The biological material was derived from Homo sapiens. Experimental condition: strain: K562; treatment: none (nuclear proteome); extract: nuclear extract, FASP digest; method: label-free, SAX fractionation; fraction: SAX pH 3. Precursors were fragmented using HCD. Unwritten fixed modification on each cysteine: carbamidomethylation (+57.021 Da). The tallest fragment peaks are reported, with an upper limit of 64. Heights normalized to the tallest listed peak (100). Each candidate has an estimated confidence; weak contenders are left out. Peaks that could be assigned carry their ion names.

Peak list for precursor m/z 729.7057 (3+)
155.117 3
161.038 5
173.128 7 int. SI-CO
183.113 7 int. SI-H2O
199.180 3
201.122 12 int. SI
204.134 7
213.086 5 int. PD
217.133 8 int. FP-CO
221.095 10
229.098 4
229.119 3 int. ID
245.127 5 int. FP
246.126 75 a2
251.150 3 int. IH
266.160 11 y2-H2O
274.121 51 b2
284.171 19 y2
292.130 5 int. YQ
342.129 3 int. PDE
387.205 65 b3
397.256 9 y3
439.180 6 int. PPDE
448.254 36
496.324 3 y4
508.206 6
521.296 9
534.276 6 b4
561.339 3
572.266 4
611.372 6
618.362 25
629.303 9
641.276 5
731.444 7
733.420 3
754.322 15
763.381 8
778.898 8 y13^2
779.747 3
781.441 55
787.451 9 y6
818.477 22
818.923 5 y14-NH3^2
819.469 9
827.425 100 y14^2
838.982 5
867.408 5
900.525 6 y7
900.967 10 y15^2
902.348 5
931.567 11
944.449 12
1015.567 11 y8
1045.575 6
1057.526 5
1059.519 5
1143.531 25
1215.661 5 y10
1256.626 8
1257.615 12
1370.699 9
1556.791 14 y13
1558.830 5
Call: CLLFPPDESIDLYQVIHK
Posterior probability: 90%
Elemental formula: C101H155N23O29S
Monoisotopic mass: 2186.1082 Da
Precursor error: -5.9 ppm
Bonds covered: 11 of 17
Organism: Homo sapiens
Order not fixed by the main ion series: C1-L2, P6-E8, S9-I10, Y13-Q14, H17-K18